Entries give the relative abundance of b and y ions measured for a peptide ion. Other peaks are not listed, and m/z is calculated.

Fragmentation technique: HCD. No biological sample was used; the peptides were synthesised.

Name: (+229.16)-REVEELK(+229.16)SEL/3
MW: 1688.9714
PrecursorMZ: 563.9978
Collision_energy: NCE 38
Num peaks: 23
132.1019 24 y1
193.6393 12 b1++
258.1606 40 b2++
261.1445 2 y2
307.6948 10 b3++
348.1765 7 y3
372.2161 71 b4++
386.2713 17 b1
436.7374 100 b5++
493.2794 24 b6++
515.3139 5 b2
614.3823 2 b3
671.9084 50 b7++
705.4344 55 y4
715.4244 17 b8++
743.4249 17 b4
779.9457 19 b9++
818.5185 31 y5
872.4675 21 b5
947.5611 17 y6
985.5516 12 b6
1076.6036 7 y7
1175.6721 7 y8

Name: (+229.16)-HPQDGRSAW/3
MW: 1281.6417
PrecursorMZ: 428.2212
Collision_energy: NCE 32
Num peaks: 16
184.1182 7 b1++
205.0972 7 y1
276.1343 2 y2
296.6739 3 b3++
354.1873 2 b4++
367.2291 100 b1
458.7172 26 y8++
460.7486 2 b6++
464.2819 1 b2
504.2646 3 b7++
539.7832 4 b8++
576.2889 31 y5
691.3158 64 y6
707.3674 2 b4
819.3744 47 y7
916.4272 9 y8

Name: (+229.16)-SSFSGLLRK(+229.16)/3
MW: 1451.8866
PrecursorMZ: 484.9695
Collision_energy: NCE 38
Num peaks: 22
266.6920 7 y2++
317.2022 19 b1
323.2341 10 y3++
376.2757 100 y1
379.7761 4 y4++
404.2343 26 b2
408.2869 7 y5++
451.8029 8 y6++
525.3371 12 y7++
532.3768 2 y2
539.3163 18 b8++
551.3027 19 b3
568.8531 23 y8++
638.3347 12 b4
645.4609 1 y3
695.3562 68 b5
808.4402 27 b6
815.5665 2 y5
902.5984 3 y6
921.5243 7 b7
1049.6669 1 y7
1136.6989 2 y8

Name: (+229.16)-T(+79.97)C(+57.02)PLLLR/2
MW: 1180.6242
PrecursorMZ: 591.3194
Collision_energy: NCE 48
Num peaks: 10
175.1190 100 y1
288.2030 15 y2
306.2156 1 y5++
401.2871 14 y3
411.1842 6 b1
514.3712 6 y4
571.2148 10 b2
611.4239 28 y5
771.4545 9 y6
781.3517 2 b4

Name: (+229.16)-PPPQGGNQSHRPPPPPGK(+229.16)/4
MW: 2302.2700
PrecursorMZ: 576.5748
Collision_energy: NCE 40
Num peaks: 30
265.6786 7 y3++
314.2050 10 y4++
327.2230 30 b1
362.7314 7 y5++
376.2757 21 y1
411.2578 5 y6++
424.2757 7 b2
433.2972 26 y2
459.7841 4 y7++
462.5794 8 b11+++
494.9303 23 b12+++
527.2812 8 b13+++
530.3500 100 y3
537.8347 2 y8++
559.6321 4 b14+++
606.3641 3 y9++
615.3149 3 b10++
627.4027 55 y4
649.3871 22 b4
649.8802 12 y10++
693.3654 15 b11++
706.4086 9 b5
713.9095 5 y11++
724.4555 15 y5
763.4300 11 b6
799.4417 3 y13++
821.5082 5 y6
827.9524 7 y14++
877.4730 7 b7
918.5610 7 y7

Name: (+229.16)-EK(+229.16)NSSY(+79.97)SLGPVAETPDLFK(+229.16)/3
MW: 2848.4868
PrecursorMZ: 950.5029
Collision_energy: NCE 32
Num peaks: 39
358.7390 3 b2++
359.2128 4 b1
376.2757 23 y1
415.7604 4 b3++
424.7576 11 y5++
459.2765 4 b4++
475.2814 6 y6++
502.7925 6 b5++
523.3442 19 y2
575.3213 1 y8++
624.3073 11 b6++
636.4282 29 y3
667.8233 24 b7++
673.3819 8 y10++
701.8926 5 y11++
716.4707 2 b2
724.3654 40 b8++
751.4551 8 y4
752.8761 74 b9++
801.4025 13 b10++
830.5136 5 b3
848.5079 100 y5
850.9366 56 b11++
886.4553 34 b12++
949.5556 33 y6
1001.5004 15 b14++
1004.5777 2 b5
1078.5981 23 y7
1107.5402 4 b16++
1149.6353 26 y8
1247.6073 2 b6
1248.7037 4 y9
1334.6394 3 b7
1345.7565 11 y10
1402.7780 10 y11
1447.7234 8 b8
1504.7449 13 b9
1515.8621 1 y12
1602.8940 2 y13

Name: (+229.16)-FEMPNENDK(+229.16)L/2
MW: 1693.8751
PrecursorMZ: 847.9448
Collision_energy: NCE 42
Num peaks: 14
377.2386 35 b1
489.3598 44 y2
506.2812 100 b2
604.3867 7 y3
637.3217 29 b3
718.4297 8 y4
734.3745 4 b4
847.4723 10 y5
961.5152 3 y6
977.4600 4 b6
1058.5680 16 y7
1091.5029 2 b7
1189.6084 4 y8
1206.5299 6 b8

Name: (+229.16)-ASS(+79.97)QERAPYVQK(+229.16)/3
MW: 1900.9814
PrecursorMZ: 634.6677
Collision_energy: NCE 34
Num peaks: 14
301.2073 40 b1
376.2757 100 y1
388.2393 17 b2
432.2631 24 y5++
484.7236 53 b6++
504.3343 79 y2
520.2422 21 b7++
545.8322 73 y7++
603.4027 46 y3
610.3535 29 y8++
674.3828 60 y9++
766.4661 22 y4
863.5188 97 y5
934.5559 44 y6

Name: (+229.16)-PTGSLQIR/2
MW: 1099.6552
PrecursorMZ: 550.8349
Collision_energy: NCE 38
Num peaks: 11
175.1190 100 y1
288.2030 9 y2
416.2616 4 y3
428.2707 6 b2
485.2921 6 b3
572.3242 42 b4
616.3777 3 y5
673.3992 10 y6
685.4082 32 b5
774.4468 11 y7
813.4668 42 b6

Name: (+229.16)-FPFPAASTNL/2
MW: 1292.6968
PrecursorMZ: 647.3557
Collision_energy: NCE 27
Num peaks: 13
132.1019 4 y1
246.1448 45 y2
347.1925 16 y3
377.2386 16 b1
434.2245 7 y4
505.2617 5 y5
621.3598 100 b3
673.3515 12 y7
789.4497 66 b5
860.4868 90 b6
947.5188 34 b7
1048.5665 31 b8
1162.6094 4 b9

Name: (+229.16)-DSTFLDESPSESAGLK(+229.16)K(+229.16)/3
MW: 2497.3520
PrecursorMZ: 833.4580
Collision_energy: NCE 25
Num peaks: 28
345.1971 28 b1
367.2704 7 y2++
376.2757 27 y1
423.8125 5 y3++
432.2292 7 b2
452.3232 26 y4++
487.8418 12 y5++
531.3578 47 y6++
533.2769 11 b3
595.8791 5 y7++
680.3453 14 b4
687.9215 49 y9++
731.4375 44 y10++
733.5336 9 y2
793.4293 15 b5
795.9588 100 y11++
853.4723 22 y12++
903.6392 12 y4
908.4563 41 b6
910.0143 12 y13++
974.6763 6 y5
983.5485 7 y14++
1034.0724 4 y15++
1037.4989 15 b7
1061.7083 6 y6
1062.0491 10 b16++
1124.5309 20 b8
1437.6583 4 b11

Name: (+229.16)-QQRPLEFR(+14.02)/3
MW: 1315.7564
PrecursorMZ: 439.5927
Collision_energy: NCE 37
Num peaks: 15
120.0811 26 Imm-F
189.1346 56 y1
321.6979 32 b3++
336.2030 100 y2
338.1949 13 y5++
358.2288 61 b1
416.2454 5 y6++
426.7663 12 b5++
465.2456 36 y3
480.2747 10 y7++
486.2874 35 b2
491.2876 43 b6++
564.8218 8 b7++
578.3297 27 y4
675.3824 96 y5

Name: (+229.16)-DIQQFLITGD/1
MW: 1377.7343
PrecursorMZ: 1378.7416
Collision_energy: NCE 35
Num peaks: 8
292.1139 2 y3
345.1971 77 b1
458.2812 43 b2
586.3398 72 b3
714.3984 100 b4
861.4668 85 b5
974.5508 39 b6
1087.6349 7 b7

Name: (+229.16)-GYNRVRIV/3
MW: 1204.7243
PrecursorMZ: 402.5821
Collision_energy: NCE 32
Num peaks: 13
118.0863 43 y1
231.1703 19 y2
287.1917 64 b1
321.7241 7 y5++
360.7032 95 b4++
378.7456 12 y6++
387.2714 76 y3
410.2374 33 b5++
450.2550 100 b2
460.2773 12 y7++
486.3398 93 y4
488.2879 19 b6++
564.2979 29 b3